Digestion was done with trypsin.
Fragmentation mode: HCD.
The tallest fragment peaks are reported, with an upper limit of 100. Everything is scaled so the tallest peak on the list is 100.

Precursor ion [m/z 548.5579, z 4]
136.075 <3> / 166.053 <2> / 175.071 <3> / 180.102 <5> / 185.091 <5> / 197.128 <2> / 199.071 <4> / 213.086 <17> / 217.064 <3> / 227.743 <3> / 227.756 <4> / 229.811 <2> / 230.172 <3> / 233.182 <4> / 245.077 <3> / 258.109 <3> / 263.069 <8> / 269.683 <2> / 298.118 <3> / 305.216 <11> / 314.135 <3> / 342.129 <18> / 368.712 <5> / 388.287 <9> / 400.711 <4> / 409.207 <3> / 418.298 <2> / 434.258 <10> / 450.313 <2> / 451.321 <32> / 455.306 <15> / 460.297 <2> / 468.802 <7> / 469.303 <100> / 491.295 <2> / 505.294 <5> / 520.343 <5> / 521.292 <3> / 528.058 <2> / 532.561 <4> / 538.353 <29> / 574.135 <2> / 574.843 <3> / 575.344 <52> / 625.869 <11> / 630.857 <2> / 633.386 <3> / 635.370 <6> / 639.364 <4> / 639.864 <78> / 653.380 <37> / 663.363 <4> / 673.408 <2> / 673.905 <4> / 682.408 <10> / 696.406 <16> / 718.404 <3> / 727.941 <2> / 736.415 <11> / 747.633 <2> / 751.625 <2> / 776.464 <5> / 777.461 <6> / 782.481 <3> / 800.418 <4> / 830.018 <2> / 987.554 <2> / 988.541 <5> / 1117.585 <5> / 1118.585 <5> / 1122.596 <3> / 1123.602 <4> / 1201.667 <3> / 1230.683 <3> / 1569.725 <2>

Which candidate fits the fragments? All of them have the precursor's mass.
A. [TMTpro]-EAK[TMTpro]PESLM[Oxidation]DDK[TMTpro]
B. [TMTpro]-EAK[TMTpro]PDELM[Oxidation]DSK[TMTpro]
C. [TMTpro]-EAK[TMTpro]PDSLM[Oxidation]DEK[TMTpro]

Answer: B
Ion matches (b and y): 6 for A, 12 for B and 5 for C.

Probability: 90%
Runners-up: [TMTpro]-EAK[TMTpro]PEDLM[Oxidation]DSK[TMTpro] 5%
Fragment matches for the first candidate:
451.321 y1
538.353 y2
269.683 y2(2+)
653.380 y3
800.418 y4
400.711 y4(2+)
434.258 b1
505.294 b2
469.303 b3(2+)
575.344 b5(2+)
639.864 b6(2+)
696.406 b7(2+)
520.343 y2-H2O
635.370 y3-H2O
736.415 y4-CH4SO
368.712 y4-CH4SO(2+)
460.297 b3-H2O(2+)
630.857 b6-H2O(2+)
532.561 precursor-CH4SO(4+)
185.091 internal PD-CO
213.086 internal PD
245.077 internal DE
263.069 internal M[Oxidation]D
342.129 internal PDE
305.216 whole tag